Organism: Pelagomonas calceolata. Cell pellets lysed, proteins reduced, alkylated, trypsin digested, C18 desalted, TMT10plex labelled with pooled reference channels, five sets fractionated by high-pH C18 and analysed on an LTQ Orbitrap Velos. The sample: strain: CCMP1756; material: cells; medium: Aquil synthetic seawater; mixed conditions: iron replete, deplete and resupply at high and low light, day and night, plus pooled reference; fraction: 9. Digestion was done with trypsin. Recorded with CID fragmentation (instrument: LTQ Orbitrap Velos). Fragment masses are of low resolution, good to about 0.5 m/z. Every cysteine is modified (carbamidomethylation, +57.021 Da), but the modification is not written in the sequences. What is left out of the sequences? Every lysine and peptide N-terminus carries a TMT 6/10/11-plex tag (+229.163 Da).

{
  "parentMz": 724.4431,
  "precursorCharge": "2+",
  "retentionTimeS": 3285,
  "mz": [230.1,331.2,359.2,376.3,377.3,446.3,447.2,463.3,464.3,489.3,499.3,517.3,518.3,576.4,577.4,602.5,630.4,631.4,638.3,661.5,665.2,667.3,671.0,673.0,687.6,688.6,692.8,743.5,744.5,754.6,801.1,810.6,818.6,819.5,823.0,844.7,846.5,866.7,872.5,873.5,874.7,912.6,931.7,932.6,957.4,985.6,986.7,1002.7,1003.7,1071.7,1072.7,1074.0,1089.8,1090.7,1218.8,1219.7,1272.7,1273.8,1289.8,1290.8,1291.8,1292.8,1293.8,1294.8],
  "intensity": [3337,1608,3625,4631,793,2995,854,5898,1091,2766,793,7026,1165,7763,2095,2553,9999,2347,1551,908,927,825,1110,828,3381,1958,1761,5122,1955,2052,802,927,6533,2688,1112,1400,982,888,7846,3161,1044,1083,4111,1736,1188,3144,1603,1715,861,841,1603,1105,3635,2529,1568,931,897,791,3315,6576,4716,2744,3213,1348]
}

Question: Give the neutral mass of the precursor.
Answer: 1446.872 Da, obtained as 2 × (m/z − 1.00728).

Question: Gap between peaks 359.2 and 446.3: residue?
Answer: The two peaks differ by 87.1; this matches serine (S), residue mass 87.0.

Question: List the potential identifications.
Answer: ESALLELSK [0.99]

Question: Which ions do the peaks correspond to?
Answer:
331.2,a1
359.2,b1
376.3,y1
377.3,y1 M+1
446.3,b2
447.2,b2 M+1
463.3,y2
464.3,y2 M+1
489.3,a3
499.3,b3-H2O
517.3,b3
518.3,b3 M+1
576.4,y3
577.4,y3 M+1
630.4,b4
631.4,b4 M+1
743.5,b5
744.5,b5 M+1
818.6,y5
819.5,y5 M+1
872.5,b6
873.5,b6 M+1
931.7,y6
932.6,y6 M+1
985.6,b7
986.7,b7 M+1
1002.7,y7
1003.7,y7 M+1
1071.7,y8-H2O
1072.7,b8
1089.8,y8
1090.7,y8 M+1

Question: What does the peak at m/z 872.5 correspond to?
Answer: The signal at m/z 872.5 corresponds to b6, namely the first 6 residues (ESALLE), charge 1+.

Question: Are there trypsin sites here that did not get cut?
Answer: No.

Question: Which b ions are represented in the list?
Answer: b1, b2, b3, b4, b5, b6, b7 and b8.

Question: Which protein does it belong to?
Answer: Cell differentiation protein rcd1 (PCAL00307_LOCUS8203, A0A6S8TID9), residues 26 to 34.